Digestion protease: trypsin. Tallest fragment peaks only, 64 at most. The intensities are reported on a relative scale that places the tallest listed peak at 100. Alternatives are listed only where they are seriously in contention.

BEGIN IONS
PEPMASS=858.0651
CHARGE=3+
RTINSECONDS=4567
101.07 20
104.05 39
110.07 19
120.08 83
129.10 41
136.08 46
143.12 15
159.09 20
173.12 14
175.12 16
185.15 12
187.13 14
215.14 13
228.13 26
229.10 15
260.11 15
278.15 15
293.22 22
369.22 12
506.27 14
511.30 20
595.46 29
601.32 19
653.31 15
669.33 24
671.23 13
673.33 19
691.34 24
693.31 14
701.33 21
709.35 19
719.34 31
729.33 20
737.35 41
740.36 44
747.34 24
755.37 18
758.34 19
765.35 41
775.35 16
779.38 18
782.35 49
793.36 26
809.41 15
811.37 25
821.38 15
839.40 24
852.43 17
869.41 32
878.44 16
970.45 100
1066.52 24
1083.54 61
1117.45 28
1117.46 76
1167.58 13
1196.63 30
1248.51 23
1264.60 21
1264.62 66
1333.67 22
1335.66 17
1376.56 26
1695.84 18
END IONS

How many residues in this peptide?
22 amino acid residues.

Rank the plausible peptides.
1. MVHN[+0.9840]GIEYGDMQLITEAYDIMK (90%)

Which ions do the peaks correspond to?
278.15 y2, 506.27 y4, 669.33 y5, 740.36 y6, 869.41 y7, 970.45 y8, 1083.54 y9, 1196.63 y10, 653.31 b6, 782.35 b7, 1117.46 b10, 1248.51 b11, 1376.56 b12, 1066.52 y9-NH3, 793.36 b14-NH3++, 101.07 imm(Q), 104.05 imm(M), 110.07 imm(H), 136.08 imm(Y)

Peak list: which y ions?
y2, y4, y5, y6, y7, y8, y9 and y10.

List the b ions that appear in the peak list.
b6, b7, b10, b11 and b12.

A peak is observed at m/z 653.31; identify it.
The ion observed at m/z 653.31 is b6. It represents the first 6 residues (MVHNGI), charge 1+.

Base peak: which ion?
m/z 970.45 is y8: the last 8 residues (TEAYDIMK), charge 1+.